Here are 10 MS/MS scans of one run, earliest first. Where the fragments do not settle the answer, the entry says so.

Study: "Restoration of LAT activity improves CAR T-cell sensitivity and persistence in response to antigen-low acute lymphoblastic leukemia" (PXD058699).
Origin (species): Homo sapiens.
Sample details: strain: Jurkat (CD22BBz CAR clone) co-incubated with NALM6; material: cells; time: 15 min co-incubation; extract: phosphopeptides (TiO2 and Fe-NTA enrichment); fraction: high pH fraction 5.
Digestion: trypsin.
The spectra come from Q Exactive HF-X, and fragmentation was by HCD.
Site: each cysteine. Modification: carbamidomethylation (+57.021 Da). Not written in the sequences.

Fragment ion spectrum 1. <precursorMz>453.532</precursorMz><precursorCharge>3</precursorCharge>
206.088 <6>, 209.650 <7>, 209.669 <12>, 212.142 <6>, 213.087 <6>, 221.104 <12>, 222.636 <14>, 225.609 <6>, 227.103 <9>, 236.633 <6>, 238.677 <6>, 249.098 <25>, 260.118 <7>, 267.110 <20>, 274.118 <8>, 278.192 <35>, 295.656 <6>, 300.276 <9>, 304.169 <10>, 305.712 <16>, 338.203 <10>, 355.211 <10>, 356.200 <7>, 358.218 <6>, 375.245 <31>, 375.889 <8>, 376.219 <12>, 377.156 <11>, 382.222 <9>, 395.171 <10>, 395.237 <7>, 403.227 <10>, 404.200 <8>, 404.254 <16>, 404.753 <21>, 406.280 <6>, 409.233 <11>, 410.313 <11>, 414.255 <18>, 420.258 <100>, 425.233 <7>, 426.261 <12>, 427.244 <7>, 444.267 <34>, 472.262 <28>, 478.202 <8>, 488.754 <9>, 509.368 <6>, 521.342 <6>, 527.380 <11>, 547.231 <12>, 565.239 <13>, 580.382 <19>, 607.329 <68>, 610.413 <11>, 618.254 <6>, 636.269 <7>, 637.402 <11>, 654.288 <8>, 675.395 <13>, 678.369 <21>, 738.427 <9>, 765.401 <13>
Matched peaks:
* 278.192 = y2 +PR[Label:13C(6)]
* 375.245 = y3 +P
* 267.110 = b2 +EH
* 395.171 = b3 +Q
* 654.288 = b6 +TSA
* 358.218 = y3-NH3
* 444.267 = y4-H3PO4
* 222.636 = y4-H3PO4 2+
* 607.329 = y5-H3PO4
* 304.169 = y5-H3PO4 2+
* 678.369 = y6-H3PO4
* 765.401 = y7-H3PO4
* 249.098 = b2-H2O
* 377.156 = b3-H2O
* 478.202 = b4-H2O
* 565.239 = b5-H2O
* 636.269 = b6-H2O
Suggested sequence: EHQTSAYS[Phospho]PPR[Label:13C(6)] (very strong)
Neutral mass: 1357.574 Da

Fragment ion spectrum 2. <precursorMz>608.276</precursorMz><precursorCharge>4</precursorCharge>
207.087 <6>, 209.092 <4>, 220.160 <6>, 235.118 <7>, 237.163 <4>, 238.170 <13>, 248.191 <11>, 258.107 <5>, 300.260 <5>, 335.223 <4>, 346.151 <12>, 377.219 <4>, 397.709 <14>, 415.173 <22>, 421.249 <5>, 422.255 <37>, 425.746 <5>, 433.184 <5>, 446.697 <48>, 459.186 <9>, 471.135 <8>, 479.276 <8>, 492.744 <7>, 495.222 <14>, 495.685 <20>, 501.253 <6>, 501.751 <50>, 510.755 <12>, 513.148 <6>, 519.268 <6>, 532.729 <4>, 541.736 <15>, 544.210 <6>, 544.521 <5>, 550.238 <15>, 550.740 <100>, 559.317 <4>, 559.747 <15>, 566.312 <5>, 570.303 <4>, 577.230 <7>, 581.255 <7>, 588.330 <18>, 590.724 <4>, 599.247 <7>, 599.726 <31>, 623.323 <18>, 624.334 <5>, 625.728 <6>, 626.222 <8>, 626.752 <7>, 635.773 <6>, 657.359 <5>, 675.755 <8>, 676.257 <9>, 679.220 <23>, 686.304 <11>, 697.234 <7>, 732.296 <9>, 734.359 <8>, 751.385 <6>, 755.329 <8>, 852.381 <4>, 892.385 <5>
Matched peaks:
* 248.191 = y2 +PK[Label:2H(4)]
* 335.223 = y3 +S
* 422.255 = y4 +S
* 479.276 = y5 +G
* 566.312 = y6 +S
* 623.323 = y7 +G
* 751.385 = y8 +Q
* 258.107 = b2 +QE
* 734.359 = y8-NH3
* 625.728 = b10-H2O 2+
* 626.222 = b10-NH3 2+
* 675.755 = b11-NH3 2+
* 732.296 = b12-NH3 2+
* 676.257 = b11-NH3 2+ iso1
Suggested sequence: QESCS[Phospho]PHHPQVLAQQGSGSSPK[Label:2H(4)] (moderate) / QES[Phospho]CSPHHPQVLAQQGSGSSPK[Label:2H(4)] (very weak)
Neutral mass: 2429.075 Da

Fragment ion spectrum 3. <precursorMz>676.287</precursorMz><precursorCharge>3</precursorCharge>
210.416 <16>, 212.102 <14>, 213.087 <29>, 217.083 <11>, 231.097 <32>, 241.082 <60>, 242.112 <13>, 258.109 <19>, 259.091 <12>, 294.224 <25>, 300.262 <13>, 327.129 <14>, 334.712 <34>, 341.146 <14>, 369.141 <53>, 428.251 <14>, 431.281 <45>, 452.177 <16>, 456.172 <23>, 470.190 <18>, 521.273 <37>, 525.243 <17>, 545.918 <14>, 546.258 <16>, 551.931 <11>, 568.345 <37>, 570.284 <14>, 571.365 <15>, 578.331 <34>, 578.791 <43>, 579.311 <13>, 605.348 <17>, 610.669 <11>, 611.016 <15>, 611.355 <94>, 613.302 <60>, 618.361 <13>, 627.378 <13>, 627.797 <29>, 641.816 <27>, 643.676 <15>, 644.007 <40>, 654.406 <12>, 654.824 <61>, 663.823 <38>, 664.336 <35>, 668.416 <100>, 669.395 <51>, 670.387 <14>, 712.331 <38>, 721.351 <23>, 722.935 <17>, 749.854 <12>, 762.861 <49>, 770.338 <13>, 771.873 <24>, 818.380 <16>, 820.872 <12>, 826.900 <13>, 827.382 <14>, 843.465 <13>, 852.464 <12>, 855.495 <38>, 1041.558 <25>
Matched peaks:
* 294.224 = y2 +IR[Label:13C(6)]
* 431.281 = y3 +H
* 568.345 = y4 +H
* 669.395 = y5 +T
* 855.495 = y7 +SV
* 428.251 = y7 2+
* 1041.558 = y9 +GE
* 521.273 = y9 2+
* 578.791 = y10 2+ +D
* 770.338 = y13 2+ +DTS[Phospho]
* 259.091 = b2 +EE
* 570.284 = y10-NH3 2+
* 613.302 = y11-H3PO4 2+
* 663.823 = y12-H3PO4 2+
* 721.351 = y13-H3PO4 2+
* 771.873 = y14-H3PO4 2+
* 241.082 = b2-H2O
* 369.141 = b3-H2O
* 470.190 = b4-H2O
* 231.097 = a2
Suggested sequence: EEQTDTS[Phospho]DGESVTHHIR[Label:13C(6)] (strong) / EEQTDT[Phospho]SDGESVTHHIR[Label:13C(6)] (very weak)
Neutral mass: 2025.839 Da

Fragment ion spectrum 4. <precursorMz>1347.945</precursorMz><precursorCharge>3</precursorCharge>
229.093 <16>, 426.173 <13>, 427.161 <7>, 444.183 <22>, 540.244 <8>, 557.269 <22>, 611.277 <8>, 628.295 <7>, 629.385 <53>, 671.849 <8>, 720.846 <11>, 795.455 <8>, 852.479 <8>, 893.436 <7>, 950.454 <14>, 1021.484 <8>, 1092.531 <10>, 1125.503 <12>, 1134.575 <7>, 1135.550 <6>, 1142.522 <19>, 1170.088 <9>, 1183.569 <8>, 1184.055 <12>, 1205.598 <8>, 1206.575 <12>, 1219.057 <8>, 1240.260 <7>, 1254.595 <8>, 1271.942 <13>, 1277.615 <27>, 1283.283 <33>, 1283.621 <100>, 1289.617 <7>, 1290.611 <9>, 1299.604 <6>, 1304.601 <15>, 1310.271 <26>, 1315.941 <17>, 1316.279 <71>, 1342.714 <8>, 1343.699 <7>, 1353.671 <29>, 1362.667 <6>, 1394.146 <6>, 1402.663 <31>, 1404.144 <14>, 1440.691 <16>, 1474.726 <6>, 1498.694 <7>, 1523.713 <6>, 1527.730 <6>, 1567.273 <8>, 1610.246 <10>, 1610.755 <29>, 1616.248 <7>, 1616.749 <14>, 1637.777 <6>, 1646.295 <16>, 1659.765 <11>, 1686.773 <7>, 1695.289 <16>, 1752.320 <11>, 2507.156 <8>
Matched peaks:
* 629.385 = y5
* 893.436 = y7 +PS[Phospho]
* 950.454 = y8 +G
* 1021.484 = y9 +A
* 1092.531 = y10 +A
* 1206.575 = y11 +N
* 1440.691 = y13 +PH
* 720.846 = y13 2+
* 229.093 = b2 +NN
* 444.183 = b4 +SQ
* 557.269 = b5 +I
* 1142.522 = b11
* 1637.777 = b17
* 795.455 = y7-H3PO4
* 852.479 = y8-H3PO4
* 1342.714 = y13-H3PO4
* 426.173 = b4-H2O
* 427.161 = b4-NH3
* 540.244 = b5-NH3
* 611.277 = b6-NH3
* 1125.503 = b11-NH3
Suggested sequence: NNSQIASGQNQPQAAAGS[Phospho]HQLSM[Oxidation]GQPHNAAGPS[Phospho]PHTLR[Label:13C(6)] (weak) / NNSQIASGQNQPQAAAGSHQLS[Phospho]M[Oxidation]GQPHNAAGPS[Phospho]PHTLR[Label:13C(6)] (weak)
Neutral mass: 4040.813 Da

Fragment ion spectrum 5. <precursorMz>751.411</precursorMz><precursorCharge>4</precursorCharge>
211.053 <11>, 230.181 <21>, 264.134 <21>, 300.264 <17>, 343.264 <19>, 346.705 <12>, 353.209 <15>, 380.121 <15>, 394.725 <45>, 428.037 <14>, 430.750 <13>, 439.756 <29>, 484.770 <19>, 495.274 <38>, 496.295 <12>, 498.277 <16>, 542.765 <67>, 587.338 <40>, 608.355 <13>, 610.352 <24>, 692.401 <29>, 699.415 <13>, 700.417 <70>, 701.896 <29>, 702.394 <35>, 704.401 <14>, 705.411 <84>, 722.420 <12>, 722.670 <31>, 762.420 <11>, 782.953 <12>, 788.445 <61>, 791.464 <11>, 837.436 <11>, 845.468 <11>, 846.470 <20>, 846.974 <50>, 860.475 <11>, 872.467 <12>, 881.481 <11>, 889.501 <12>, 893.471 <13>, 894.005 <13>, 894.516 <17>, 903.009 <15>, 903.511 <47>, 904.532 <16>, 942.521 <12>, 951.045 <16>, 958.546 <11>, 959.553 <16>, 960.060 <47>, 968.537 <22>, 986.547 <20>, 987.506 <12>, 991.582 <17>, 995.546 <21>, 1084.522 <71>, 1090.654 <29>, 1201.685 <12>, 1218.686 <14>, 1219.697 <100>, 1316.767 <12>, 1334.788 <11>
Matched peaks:
* 495.274 = y4
* 608.355 = y5 +I
* 705.411 = y6 +P
* 353.209 = y6 2+
* 1084.522 = y9 +PTT[Phospho]
* 542.765 = y9 2+
* 230.181 = b2 +K[Label:2H(4)]P
* 343.264 = b3 +L
* 692.401 = b6 +PDH
* 346.705 = b6 2+
* 791.464 = b7 +V
* 439.756 = b8 2+ +S
* 991.582 = b9 +I
* 496.295 = b9 2+
* 1090.654 = b10 +V
* 1219.697 = b11 +E
* 610.352 = b11 2+
* 846.974 = b15 2+
* 903.511 = b16 2+ +I
* 960.060 = b17 2+ +L
* 788.445 = y7-H3PO4
* 394.725 = y7-H3PO4 2+
* 889.501 = y8-H3PO4
* 986.547 = y9-H3PO4
* 430.750 = b8-H2O 2+
* 1201.685 = b11-H2O
* 894.516 = b16-H2O 2+
* 951.045 = b17-H2O 2+
* 380.121 = internal-PTT[Phospho]
* 587.338 = internal-PK[Label:2H(4)]DEI
* 700.417 = internal-PK[Label:2H(4)]DEIL
Suggested sequence: K[Label:2H(4)]PLPDHVSIVEPK[Label:2H(4)]DEILPTT[Phospho]PISEQK[Label:2H(4)] (very strong)
Neutral mass: 3001.615 Da

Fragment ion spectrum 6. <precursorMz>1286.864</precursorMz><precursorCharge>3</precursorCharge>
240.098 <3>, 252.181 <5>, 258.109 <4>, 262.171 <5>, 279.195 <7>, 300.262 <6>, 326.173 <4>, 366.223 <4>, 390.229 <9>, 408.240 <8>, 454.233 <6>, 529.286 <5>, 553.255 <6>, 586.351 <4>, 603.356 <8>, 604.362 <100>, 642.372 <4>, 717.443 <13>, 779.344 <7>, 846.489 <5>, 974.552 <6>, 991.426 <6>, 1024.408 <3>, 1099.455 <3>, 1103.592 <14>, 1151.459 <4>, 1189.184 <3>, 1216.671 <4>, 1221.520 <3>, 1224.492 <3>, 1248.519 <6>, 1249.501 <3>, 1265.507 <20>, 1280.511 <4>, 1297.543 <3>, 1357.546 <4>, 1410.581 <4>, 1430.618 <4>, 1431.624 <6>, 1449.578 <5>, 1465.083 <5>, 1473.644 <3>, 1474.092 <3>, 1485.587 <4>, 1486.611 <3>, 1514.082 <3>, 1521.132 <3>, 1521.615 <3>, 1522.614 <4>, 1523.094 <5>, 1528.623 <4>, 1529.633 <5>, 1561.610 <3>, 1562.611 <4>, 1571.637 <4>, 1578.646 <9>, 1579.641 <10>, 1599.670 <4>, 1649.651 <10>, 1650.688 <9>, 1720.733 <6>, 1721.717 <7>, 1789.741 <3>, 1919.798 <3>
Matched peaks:
* 279.195 = y2 +QK[Label:2H(4)]
* 408.240 = y3 +E
* 604.362 = y5 +PV
* 717.443 = y6 +I
* 846.489 = y7 +E
* 974.552 = y8 +Q
* 1103.592 = y9 +E
* 1216.671 = y10 +I
* 1297.543 = y22 2+
* 553.255 = b5
* 779.344 = b7 +PE
* 991.426 = b9 +PD
* 1151.459 = b10 +C
* 1265.507 = b11 +N
* 1449.578 = b13 +PS
* 1578.646 = b14 +E
* 1649.651 = b15 +A
* 1720.733 = b16 +A
* 262.171 = y2-NH3
* 390.229 = y3-H2O
* 586.351 = y5-H2O
* 1721.717 = y30-H3PO4 2+
* 1561.610 = b14-NH3
* 1789.741 = b17-H3PO4
* 1024.408 = b19-H3PO4 2+
* 240.098 = internal-EQ-H2O
* 258.109 = internal-EQ
* 326.173 = internal-PVE
* 454.233 = internal-PVEQ
* 1562.611 = b14-NH3 iso1
* 1579.641 = b14 iso1
Suggested sequence: NGFPHPEPDCNPSEAAS[Phospho]EESNS[Phospho]EIEQEIPVEQK[Label:2H(4)] (weak) / NGFPHPEPDCNPSEAAS[Phospho]EES[Phospho]NSEIEQEIPVEQK[Label:2H(4)] (very weak) / NGFPHPEPDCNPSEAASEES[Phospho]NS[Phospho]EIEQEIPVEQK[Label:2H(4)] (very weak)
Neutral mass: 3857.570 Da

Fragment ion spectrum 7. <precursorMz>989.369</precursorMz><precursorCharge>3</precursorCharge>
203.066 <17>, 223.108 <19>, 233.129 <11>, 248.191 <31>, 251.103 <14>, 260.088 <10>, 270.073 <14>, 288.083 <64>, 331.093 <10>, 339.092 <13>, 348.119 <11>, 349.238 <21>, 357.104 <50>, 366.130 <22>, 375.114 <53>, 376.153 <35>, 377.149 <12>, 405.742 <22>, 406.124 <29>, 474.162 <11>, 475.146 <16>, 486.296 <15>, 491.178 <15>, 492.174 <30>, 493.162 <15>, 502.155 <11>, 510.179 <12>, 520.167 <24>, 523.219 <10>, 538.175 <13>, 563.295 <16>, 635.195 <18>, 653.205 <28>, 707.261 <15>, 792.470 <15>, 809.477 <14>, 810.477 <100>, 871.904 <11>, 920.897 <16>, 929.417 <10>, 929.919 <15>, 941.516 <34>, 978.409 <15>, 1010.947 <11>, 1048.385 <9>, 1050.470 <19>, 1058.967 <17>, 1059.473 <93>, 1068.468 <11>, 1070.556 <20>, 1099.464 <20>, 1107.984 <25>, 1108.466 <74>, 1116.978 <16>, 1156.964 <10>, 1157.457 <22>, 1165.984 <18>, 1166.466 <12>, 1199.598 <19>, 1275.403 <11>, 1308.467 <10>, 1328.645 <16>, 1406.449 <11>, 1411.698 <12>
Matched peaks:
* 248.191 = y2 +PK[Label:2H(4)]
* 349.238 = y3 +T
* 486.296 = y4 +H
* 810.477 = y7 +PQV
* 405.742 = y7 2+
* 941.516 = y8 +M
* 1070.556 = y9 +E
* 1199.598 = y10 +E
* 1328.645 = y11 +E
* 1157.457 = y18 2+
* 288.083 = b3 +DGD
* 375.114 = b4 +S
* 538.175 = b5 +Y
* 653.205 = b6 +D
* 792.470 = y7-H2O
* 920.897 = y15-H3PO4 2+
* 978.409 = y16-H3PO4 2+
* 1108.466 = y18-H3PO4 2+
* 1165.984 = y19-H3PO4 2+
* 270.073 = b3-H2O
* 357.104 = b4-H2O
* 520.167 = b5-H2O
* 635.195 = b6-H2O
* 260.088 = a3
* 510.179 = a5
* 203.066 = internal-DS
* 223.108 = internal-SY-CO
* 251.103 = internal-SY
* 348.119 = internal-DSY-H2O
* 366.130 = internal-DSY
* 376.153 = internal-YDP
* 491.178 = internal-DPYD
* 523.219 = internal-PYDF
* 563.295 = internal-PQVHT
Suggested sequence: DGDSYDPYDFS[Phospho]DT[Phospho]EEEMPQVHTPK[Label:2H(4)] (strong)
Neutral mass: 2965.085 Da

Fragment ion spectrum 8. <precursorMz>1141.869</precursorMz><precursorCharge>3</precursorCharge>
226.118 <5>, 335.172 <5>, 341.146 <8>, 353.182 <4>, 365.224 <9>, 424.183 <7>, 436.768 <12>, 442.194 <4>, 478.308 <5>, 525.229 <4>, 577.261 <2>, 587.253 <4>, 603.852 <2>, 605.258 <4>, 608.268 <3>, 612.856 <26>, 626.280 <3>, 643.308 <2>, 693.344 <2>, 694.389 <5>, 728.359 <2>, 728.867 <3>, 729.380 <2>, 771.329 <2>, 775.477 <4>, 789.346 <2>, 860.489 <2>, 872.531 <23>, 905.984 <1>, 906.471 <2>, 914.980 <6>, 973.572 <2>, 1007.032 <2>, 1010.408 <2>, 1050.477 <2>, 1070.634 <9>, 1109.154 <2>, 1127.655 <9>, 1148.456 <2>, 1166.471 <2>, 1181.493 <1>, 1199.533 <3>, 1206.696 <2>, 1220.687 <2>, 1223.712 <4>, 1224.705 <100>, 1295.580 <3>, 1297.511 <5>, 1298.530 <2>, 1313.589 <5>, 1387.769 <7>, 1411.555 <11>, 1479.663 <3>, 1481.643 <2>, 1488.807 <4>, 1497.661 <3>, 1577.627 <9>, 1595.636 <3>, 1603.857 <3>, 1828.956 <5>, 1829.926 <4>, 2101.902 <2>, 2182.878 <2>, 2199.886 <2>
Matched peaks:
* 365.224 = y3 +PSR[Label:13C(6)]
* 478.308 = y4 +L
* 775.477 = y7 +PSI
* 872.531 = y8 +P
* 436.768 = y8 2+
* 973.572 = y9 +T
* 1070.634 = y10 +P
* 1127.655 = y11 +G
* 1224.705 = y12 +P
* 612.856 = y12 2+
* 1387.769 = y13 +Y
* 694.389 = y13 2+
* 1488.807 = y14 +T
* 1603.857 = y15 +D
* 1828.956 = y17 +PQ
* 914.980 = y17 2+
* 1007.032 = y19 2+ +PS
* 1166.471 = b11
* 1297.511 = b12 +M
* 1411.555 = b13 +N
* 1595.636 = b15 +PS
* 2199.886 = b20
* 1206.696 = y12-H2O
* 603.852 = y12-H2O 2+
* 905.984 = y17-H2O 2+
* 906.471 = y17-NH3 2+
* 1148.456 = b11-H2O
* 1199.533 = b12-H3PO4
* 1313.589 = b13-H3PO4
* 1497.661 = b15-H3PO4
* 1577.627 = b15-H2O
* 1010.408 = b19-NH3 2+
* 2101.902 = b20-H3PO4
* 2182.878 = b20-NH3
* 226.118 = internal-PQ
* 341.146 = internal-PQD
* 353.182 = internal-PGPT
* 442.194 = internal-PQDT
* 525.229 = internal-PSPQD
* 605.258 = internal-PQDTY
* 626.280 = internal-PSPQDT
Suggested sequence: TSSDS[Phospho]ALHTSVMNPSPQDTYPGPTPPSILPSR[Label:13C(6)] (very weak) / TSS[Phospho]DSALHTSVMNPSPQDTYPGPTPPSILPSR[Label:13C(6)] (very weak) / TS[Phospho]SDSALHTSVMNPSPQDTYPGPTPPSILPSR[Label:13C(6)] (very weak) / T[Phospho]SSDSALHTSVMNPSPQDTYPGPTPPSILPSR[Label:13C(6)] (very weak)
Neutral mass: 3422.585 Da

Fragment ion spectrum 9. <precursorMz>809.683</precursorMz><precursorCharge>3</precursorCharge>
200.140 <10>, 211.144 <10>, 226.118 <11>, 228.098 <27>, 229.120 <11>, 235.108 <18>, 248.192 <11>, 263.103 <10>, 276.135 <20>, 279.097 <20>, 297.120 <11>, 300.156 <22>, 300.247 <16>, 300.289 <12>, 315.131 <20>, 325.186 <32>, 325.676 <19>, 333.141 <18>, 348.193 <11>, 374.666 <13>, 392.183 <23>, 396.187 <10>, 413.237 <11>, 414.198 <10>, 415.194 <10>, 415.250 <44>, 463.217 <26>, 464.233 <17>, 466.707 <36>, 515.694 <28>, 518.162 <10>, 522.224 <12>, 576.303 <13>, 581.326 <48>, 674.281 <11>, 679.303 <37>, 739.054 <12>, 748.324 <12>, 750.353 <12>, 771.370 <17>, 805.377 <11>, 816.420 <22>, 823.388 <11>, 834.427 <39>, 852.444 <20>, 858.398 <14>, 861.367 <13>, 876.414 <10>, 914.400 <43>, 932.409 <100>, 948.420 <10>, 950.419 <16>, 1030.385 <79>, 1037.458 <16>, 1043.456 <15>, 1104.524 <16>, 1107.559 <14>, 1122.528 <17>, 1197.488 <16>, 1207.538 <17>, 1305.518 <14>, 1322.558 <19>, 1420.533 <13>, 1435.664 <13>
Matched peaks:
* 415.250 = y3 +PHR[Label:13C(6)]
* 679.303 = y5 +PS[Phospho]
* 1030.385 = y8 +PSS[Phospho]
* 515.694 = y8 2+
* 1305.518 = y10 +FQ
* 1420.533 = y11 +D
* 333.141 = b4
* 823.388 = b8
* 1122.528 = b11 +ALD
* 581.326 = y5-H3PO4
* 748.324 = y6-H3PO4
* 374.666 = y6-H3PO4 2+
* 932.409 = y8-H3PO4
* 466.707 = y8-H3PO4 2+
* 1207.538 = y10-H3PO4
* 1322.558 = y11-H3PO4
* 1435.664 = y12-H3PO4
* 228.098 = b3-H2O
* 315.131 = b4-H2O
* 414.198 = b5-H2O
* 805.377 = b8-H2O
* 876.414 = b9-H2O
* 1104.524 = b11-H2O
* 226.118 = internal-QP
* 229.120 = internal-LD
* 235.108 = internal-DF-CO
* 263.103 = internal-DF
* 276.135 = internal-FQ
* 279.097 = internal-DY
* 300.156 = internal-ALD
* 348.193 = internal-YLA
* 392.183 = internal-DYL
* 413.237 = internal-LALD
* 463.217 = internal-DYLA
Suggested sequence: STGSVDYLALDFQPSS[Phospho]PS[Phospho]PHR[Label:13C(6)] (strong)
Neutral mass: 2426.027 Da

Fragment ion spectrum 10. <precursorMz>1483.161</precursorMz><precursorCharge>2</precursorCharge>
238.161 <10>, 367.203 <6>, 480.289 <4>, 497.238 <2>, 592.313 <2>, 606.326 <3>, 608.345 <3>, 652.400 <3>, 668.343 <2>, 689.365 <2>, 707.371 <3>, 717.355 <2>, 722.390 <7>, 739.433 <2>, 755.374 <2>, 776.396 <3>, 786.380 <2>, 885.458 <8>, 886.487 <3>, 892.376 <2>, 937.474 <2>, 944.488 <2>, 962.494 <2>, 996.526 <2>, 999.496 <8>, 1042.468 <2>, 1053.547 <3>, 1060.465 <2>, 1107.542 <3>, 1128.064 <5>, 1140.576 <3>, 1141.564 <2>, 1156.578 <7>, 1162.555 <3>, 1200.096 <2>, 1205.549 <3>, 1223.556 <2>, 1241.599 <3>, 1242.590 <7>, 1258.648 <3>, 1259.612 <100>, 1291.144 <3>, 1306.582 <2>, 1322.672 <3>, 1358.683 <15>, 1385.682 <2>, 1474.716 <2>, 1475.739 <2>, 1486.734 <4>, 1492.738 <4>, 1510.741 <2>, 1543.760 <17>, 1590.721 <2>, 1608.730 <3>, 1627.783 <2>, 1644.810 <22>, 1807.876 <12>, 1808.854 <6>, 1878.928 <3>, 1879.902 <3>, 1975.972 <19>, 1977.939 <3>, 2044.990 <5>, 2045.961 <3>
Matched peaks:
* 238.161 = y2 +GR[Label:13C(6)]
* 367.203 = y3 +E
* 480.289 = y4 +L
* 608.345 = y5 +Q
* 722.390 = y6 +N
* 885.458 = y7 +Y
* 999.496 = y8 +N
* 1162.555 = y9 +Y
* 1259.612 = y10 +P
* 1358.683 = y11 +V
* 1486.734 = y12 +Q
* 1543.760 = y13 +G
* 1644.810 = y14 +T
* 1807.876 = y15 +Y
* 1878.928 = y16 +A
* 1975.972 = y17 +P
* 1241.599 = y10-H2O
* 1242.590 = y10-NH3
* 1627.783 = y14-NH3
* 2044.990 = y18-H3PO4
* 1128.064 = y20-H3PO4 2+
* 1156.578 = y21-H3PO4 2+
* 1200.096 = y22-H3PO4 2+
* 892.376 = b9-H3PO4
* 1060.465 = b11-H3PO4
* 1608.730 = b16-H3PO4
Suggested sequence: TS[Phospho]SISGPLS[Phospho]PAYTGQVPYNYNQLEGR[Label:13C(6)] (very weak) / TSS[Phospho]ISGPLS[Phospho]PAYTGQVPYNYNQLEGR[Label:13C(6)] (very weak) / T[Phospho]SSISGPLS[Phospho]PAYTGQVPYNYNQLEGR[Label:13C(6)] (very weak) / TSSIS[Phospho]GPLS[Phospho]PAYTGQVPYNYNQLEGR[Label:13C(6)] (very weak)
Neutral mass: 2964.307 Da